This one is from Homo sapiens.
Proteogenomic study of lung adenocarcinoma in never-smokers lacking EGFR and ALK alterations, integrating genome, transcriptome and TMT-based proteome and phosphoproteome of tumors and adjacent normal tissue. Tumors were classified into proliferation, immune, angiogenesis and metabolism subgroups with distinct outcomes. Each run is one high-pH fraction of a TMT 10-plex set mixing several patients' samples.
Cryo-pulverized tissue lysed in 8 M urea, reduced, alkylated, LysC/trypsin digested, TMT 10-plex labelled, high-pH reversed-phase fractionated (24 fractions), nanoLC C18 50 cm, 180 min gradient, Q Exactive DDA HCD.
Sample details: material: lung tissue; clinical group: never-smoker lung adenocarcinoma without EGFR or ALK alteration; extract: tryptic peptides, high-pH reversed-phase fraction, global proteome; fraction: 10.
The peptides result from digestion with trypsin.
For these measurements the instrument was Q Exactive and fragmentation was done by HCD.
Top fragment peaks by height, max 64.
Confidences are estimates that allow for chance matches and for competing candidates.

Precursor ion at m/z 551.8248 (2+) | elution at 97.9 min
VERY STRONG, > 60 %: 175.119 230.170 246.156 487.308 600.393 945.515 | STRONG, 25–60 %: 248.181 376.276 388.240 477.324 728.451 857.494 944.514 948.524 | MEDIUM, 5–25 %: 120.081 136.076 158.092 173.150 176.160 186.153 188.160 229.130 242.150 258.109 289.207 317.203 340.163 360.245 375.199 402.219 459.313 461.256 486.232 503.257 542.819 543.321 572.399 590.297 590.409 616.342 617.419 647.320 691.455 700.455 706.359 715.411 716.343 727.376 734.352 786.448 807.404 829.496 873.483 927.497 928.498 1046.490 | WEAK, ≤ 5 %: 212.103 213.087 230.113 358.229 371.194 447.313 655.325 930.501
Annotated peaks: 175.119 y1, 246.156 y2, 375.199 y3, 503.257 y4, 616.342 y5, 715.411 y6, 786.448 y7, 317.203 b1, 388.240 b2, 487.308 b3, 600.393 b4, 728.451 b5, 857.494 b6, 158.092 y1-NH3, 229.130 y2-NH3, 486.232 y4-NH3, 289.207 a1, 360.245 a2, 459.313 a3, 572.399 a4, 700.455 a5, 829.496 a6, 542.819 precursor-H2O²⁺, 230.113 int. QE-CO, 242.150 int. LQ, 258.109 int. QE, 371.194 int. LQE, 230.170 tag ion, 543.321 precursor-H2O²⁺ iso1
Plausible peptides:
1) [TMT6plex]-SAVLQEAR - 99%
Precursor mass error: +0.5 ppm
Bonds covered: 7 of 7
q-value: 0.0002